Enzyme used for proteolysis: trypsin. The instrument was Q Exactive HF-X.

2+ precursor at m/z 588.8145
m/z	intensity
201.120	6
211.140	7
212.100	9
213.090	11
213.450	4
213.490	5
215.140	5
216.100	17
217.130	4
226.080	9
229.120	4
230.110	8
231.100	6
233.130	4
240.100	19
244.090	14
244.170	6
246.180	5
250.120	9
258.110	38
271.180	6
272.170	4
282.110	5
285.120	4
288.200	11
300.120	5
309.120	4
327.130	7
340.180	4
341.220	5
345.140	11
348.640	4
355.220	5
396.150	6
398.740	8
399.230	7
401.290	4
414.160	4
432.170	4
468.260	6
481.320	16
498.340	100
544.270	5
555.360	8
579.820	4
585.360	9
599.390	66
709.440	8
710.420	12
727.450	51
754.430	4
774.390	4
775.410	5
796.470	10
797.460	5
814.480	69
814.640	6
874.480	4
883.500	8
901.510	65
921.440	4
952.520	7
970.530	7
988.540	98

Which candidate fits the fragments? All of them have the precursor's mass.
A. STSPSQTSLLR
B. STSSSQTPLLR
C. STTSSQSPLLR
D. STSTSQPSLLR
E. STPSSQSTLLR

STSSSQTPLLR, listed as B. The counts of b and y ions that match are 4 for A, 8 for B, 4 for C, 4 for D and 3 for E.

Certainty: 99%
Fragment assignments:
  216.100 internal-SQ
  258.110 b3-H2O
  271.180 y2-NH3
  288.200 y2
  345.140 b4-H2O
  355.220 y6-H2O++
  398.740 y7-H2O++
  399.230 y7-NH3++
  401.290 y3
  432.170 b5-H2O
  481.320 y4-NH3
  498.340 y4
  579.820 parent-H2O++
  599.390 y5
  709.440 y6-H2O
  710.420 y6-NH3
  727.450 y6
  796.470 y7-H2O
  797.460 y7-NH3
  814.480 y7
  883.500 y8-H2O
  901.510 y8
  970.530 y9-H2O
  988.540 y9